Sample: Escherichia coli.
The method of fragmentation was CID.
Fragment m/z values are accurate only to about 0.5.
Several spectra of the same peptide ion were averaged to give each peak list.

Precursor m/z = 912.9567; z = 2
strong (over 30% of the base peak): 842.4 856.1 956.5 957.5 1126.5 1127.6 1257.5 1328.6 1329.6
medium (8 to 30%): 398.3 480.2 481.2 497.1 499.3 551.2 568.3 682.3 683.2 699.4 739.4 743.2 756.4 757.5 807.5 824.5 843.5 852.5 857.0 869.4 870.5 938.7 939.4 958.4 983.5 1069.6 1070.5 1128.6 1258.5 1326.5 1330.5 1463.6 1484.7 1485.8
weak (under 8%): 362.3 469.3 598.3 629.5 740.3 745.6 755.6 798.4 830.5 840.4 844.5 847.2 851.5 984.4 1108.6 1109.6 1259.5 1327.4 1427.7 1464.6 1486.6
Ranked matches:
  NPEGVAMGINPFVHGSAK - firm
PTMs: none; Molecular formula: C80H125N23O24S; Theoretical neutral mass: 1823.8989 Da; Source protein: Sulfate adenylyltransferase subunit 2 (cysD, P21156); Position in protein: 92-109; Taxon: Escherichia coli; Order not fixed by the main ion series: G15-K18
Fragment annotation: 362.3 (y4); 398.3 (b4); 469.3 (a5); 480.2 (b5-NH3); 497.1 (b5); 499.3 (y5); 551.2 (b6-NH3); 568.3 (b6); 598.3 (y6); 629.5 (y12 2+); 682.3 (b7-NH3); 683.2 (b7-NH3 M+1); 699.4 (b7); 739.4 (b8-NH3); 740.3 (b8-NH3 M+1); 743.2 (y15 2+); 745.6 (y7); 756.4 (b8); 798.4 (y16-H2O 2+); 807.5 (y16 2+); 824.5 (y8-H2O); 842.4 (y8); 843.5 (y8 M+1); 851.5 (b9-H2O); 852.5 (b9-NH3); 856.1 (y17 2+); 869.4 (b9); 870.5 (b9 M+1); 939.4 (y9-NH3); 956.5 (y9); 957.5 (y9 M+1); 983.5 (b10); 984.4 (b10 M+1); 1069.6 (y10); 1070.5 (y10 M+1); 1108.6 (y11-H2O); 1109.6 (y11-NH3); 1126.5 (y11); 1127.6 (y11 M+1); 1257.5 (y12); 1258.5 (y12 M+1); 1326.5 (b13); 1327.4 (b13 M+1); 1328.6 (y13); 1329.6 (y13 M+1); 1427.7 (y14); 1463.6 (b14); 1464.6 (b14 M+1); 1484.7 (y15); 1485.8 (y15 M+1)